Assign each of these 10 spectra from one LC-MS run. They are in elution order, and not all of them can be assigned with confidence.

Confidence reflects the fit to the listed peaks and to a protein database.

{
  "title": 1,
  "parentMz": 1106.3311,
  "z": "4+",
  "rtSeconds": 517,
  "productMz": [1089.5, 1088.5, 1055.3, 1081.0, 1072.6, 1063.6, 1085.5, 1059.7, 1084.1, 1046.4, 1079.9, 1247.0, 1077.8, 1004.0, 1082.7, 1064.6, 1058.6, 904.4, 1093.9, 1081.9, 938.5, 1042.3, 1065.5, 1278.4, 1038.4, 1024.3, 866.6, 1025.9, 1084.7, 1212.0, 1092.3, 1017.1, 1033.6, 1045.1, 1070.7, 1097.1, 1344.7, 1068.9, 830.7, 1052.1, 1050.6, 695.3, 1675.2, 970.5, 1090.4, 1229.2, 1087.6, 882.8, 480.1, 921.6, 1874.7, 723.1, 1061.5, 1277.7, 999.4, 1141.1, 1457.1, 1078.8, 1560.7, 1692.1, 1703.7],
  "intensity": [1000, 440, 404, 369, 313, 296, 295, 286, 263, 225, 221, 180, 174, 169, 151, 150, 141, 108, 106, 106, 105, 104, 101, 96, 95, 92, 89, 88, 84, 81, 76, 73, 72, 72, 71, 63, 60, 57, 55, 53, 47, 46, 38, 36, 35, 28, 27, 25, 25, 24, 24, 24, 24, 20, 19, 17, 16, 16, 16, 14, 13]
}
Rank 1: not identified

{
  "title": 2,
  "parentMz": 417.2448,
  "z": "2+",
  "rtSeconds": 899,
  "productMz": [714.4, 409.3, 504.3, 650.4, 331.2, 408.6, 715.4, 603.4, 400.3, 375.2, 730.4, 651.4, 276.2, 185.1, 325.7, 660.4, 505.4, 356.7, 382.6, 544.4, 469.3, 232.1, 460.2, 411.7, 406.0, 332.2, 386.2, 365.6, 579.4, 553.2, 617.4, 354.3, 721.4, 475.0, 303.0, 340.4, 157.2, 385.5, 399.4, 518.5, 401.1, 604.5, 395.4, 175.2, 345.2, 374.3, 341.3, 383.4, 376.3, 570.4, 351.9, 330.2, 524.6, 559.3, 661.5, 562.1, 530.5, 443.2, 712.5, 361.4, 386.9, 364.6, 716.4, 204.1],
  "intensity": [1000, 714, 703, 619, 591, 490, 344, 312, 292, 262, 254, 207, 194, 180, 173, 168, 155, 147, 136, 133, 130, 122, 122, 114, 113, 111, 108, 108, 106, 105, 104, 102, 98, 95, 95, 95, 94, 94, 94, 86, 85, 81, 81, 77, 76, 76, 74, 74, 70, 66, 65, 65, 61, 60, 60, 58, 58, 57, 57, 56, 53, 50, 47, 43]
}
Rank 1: unassigned

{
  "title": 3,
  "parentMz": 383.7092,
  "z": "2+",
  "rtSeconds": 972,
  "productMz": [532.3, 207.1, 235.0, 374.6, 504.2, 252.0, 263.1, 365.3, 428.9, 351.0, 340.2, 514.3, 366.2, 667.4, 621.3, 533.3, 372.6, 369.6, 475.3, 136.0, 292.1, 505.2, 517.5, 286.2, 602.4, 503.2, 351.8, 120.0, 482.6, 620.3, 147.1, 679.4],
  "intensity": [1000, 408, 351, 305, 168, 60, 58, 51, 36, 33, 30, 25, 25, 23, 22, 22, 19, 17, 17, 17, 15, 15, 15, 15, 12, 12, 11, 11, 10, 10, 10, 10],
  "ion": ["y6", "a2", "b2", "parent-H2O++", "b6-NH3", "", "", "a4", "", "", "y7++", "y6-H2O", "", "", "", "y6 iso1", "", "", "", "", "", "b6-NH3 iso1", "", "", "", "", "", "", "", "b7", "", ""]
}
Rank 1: SFGTGAVK (moderate)

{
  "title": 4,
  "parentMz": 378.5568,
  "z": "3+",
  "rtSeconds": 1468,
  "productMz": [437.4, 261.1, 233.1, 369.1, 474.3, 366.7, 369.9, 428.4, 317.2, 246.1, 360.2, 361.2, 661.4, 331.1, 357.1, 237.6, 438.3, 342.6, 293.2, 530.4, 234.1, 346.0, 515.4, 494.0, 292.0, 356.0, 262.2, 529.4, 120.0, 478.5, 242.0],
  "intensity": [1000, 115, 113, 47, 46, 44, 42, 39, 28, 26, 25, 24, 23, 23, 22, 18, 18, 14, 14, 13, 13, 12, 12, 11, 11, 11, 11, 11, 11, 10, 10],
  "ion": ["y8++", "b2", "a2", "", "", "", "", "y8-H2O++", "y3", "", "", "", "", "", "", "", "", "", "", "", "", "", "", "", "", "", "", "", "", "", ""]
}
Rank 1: FLETLVNGLK (moderate)

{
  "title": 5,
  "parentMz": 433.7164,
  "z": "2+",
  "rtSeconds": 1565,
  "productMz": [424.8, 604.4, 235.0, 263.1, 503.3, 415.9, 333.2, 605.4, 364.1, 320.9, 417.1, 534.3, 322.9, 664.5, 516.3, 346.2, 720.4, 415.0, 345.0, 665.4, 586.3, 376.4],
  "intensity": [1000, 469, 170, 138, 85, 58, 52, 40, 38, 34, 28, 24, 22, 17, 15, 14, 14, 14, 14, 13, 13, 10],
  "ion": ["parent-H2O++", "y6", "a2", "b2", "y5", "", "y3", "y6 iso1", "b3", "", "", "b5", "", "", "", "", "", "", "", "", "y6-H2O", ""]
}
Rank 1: DFTAVGEK (strong)

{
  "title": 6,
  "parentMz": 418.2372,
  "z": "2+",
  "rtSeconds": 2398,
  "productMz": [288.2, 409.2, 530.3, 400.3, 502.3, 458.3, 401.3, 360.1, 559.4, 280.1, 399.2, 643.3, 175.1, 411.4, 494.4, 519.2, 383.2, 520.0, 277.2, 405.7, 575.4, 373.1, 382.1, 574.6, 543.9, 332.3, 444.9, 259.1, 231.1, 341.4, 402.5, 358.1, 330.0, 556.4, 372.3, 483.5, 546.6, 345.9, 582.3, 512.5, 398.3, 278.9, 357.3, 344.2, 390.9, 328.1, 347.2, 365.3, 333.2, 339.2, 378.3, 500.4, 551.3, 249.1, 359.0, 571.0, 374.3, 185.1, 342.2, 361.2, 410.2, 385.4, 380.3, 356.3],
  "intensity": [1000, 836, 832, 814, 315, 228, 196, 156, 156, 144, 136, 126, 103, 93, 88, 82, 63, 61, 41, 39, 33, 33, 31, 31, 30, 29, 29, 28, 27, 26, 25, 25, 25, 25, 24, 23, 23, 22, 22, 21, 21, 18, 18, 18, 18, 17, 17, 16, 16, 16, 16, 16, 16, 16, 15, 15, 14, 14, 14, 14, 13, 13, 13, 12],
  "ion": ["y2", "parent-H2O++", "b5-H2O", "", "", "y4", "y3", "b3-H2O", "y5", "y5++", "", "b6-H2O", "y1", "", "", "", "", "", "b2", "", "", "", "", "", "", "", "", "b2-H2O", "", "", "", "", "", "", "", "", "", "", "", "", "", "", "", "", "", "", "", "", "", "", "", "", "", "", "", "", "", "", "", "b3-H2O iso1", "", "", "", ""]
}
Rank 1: EFTGILR (moderate)

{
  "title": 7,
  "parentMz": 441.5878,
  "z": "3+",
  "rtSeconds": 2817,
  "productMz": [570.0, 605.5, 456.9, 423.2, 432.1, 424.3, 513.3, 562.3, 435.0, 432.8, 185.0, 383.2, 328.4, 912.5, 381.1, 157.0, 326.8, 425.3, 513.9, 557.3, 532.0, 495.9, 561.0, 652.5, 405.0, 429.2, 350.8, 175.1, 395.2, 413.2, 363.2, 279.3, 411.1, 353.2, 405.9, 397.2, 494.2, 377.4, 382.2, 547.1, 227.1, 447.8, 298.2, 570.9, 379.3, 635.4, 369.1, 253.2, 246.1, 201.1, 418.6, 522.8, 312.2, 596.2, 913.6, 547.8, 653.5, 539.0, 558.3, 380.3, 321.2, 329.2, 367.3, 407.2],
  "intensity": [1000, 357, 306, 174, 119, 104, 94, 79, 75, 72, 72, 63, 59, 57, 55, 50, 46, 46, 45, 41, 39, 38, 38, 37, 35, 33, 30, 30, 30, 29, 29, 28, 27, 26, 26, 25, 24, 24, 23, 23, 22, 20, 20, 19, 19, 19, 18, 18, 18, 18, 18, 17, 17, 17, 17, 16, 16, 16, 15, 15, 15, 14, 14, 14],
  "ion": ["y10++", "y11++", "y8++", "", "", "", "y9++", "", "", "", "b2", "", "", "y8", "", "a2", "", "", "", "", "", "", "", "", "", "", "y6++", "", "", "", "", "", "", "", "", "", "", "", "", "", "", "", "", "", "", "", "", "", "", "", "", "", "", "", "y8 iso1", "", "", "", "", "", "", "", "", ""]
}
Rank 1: IALIPDHFTPAK (moderate)

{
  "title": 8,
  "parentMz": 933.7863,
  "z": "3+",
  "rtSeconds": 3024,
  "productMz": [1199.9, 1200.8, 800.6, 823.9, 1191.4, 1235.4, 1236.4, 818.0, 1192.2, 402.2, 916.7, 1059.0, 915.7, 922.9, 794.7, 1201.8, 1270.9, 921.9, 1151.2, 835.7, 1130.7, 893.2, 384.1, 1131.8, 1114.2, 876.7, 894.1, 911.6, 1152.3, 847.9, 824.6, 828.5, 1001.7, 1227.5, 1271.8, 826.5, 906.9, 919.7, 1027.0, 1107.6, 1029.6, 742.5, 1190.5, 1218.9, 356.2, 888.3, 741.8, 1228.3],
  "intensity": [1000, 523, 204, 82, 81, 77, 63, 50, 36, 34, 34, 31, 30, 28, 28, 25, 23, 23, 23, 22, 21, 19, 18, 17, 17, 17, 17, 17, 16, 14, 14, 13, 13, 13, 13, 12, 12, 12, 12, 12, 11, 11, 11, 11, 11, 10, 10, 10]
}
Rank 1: no reliable match

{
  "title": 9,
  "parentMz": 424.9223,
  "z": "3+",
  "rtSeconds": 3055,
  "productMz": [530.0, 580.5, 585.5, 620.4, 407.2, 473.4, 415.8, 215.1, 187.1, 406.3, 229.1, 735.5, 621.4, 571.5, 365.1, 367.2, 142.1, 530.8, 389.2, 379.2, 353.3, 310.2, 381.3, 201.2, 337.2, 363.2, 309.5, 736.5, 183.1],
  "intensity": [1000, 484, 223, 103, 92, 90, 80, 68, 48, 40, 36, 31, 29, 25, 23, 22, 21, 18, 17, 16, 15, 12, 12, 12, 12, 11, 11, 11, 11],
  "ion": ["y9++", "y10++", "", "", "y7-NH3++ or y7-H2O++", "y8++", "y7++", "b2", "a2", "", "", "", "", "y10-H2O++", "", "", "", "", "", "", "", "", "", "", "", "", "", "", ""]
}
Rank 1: ITLDLVSLKDR (strong)

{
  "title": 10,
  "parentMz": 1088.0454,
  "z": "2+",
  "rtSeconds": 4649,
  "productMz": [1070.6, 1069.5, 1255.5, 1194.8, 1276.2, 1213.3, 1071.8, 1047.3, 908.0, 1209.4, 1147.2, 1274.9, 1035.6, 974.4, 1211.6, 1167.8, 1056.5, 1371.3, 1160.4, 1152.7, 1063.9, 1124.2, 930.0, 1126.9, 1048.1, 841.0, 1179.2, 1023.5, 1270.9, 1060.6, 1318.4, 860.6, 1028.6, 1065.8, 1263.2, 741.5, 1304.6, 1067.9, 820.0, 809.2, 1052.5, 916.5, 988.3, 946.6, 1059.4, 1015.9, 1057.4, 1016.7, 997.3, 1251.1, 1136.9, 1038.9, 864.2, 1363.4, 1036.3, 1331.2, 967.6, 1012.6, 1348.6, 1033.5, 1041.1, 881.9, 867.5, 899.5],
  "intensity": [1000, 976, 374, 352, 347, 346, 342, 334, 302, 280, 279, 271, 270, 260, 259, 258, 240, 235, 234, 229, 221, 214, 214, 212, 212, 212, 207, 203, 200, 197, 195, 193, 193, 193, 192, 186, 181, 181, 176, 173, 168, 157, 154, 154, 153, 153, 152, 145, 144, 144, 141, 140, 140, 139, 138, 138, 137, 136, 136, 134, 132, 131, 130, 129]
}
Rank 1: unknown

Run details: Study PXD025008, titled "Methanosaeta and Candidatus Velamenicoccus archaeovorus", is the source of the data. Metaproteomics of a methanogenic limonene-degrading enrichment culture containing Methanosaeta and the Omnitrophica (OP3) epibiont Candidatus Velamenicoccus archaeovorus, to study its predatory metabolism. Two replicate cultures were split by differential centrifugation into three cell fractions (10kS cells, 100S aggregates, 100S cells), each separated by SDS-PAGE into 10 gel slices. Experimental condition: run type: fraction series; organism: Methanosaeta and Candidatus Velamenicoccus archaeovorus (enrichment culture); material: cells; medium: methanogenic medium with limonene as carbon source; extract: 10 000 S pellet (10kS cells); fraction: gel slice 01. Proteolytic enzyme: trypsin. Data were collected with CID fragmentation on LTQ Orbitrap Velos. Fragments were measured at unit resolution, so match them within 0.5 m/z.